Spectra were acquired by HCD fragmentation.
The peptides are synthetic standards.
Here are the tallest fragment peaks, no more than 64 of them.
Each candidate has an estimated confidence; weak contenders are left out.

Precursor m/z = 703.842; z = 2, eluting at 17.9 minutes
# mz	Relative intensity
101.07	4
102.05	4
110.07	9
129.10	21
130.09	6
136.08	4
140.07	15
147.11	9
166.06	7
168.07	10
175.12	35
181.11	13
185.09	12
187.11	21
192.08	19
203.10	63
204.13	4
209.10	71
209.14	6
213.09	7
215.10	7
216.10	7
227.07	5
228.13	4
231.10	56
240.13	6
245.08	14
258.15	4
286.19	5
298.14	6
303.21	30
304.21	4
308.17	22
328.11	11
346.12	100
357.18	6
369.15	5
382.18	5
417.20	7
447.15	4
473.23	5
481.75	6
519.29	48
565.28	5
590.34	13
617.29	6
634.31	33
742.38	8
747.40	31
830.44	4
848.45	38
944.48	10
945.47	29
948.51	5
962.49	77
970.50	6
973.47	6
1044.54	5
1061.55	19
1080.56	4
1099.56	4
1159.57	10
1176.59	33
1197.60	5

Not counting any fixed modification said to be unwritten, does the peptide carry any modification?
No.

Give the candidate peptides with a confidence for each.
TEDVNTLDSEKR - near certain

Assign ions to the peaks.
b3 = 346.12, y8 = 962.49, a2 = 203.10, b2 = 231.10, y4 = 519.29, y7 = 848.45, y1 = 175.12, y10 = 1176.59, y5 = 634.31, y6 = 747.40, y2 = 303.21, y8-NH3 = 945.47, internal DV-CO = 187.11, y9 = 1061.55, internal ED = 245.08, b3-H2O = 328.11, y10-NH3 = 1159.57, y8-H2O = 944.48, b2-H2O = 213.09, internal TLDS = 417.20, internal DV = 215.10, internal NT = 216.10, internal EK-H2O = 240.13, y8++ = 481.75, y5-NH3 = 617.29, y2-NH3 = 286.19, internal ED-H2O = 227.07, y8-NH3++ = 473.23, internal EK = 258.15, y7-H2O = 830.44, imm(E) = 102.05

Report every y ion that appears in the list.
y1, y2, y4, y5, y6, y7, y8, y9 and y10.

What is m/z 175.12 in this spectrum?
m/z 175.12 is labelled y1, which refers to the last residue (R), charge 1+.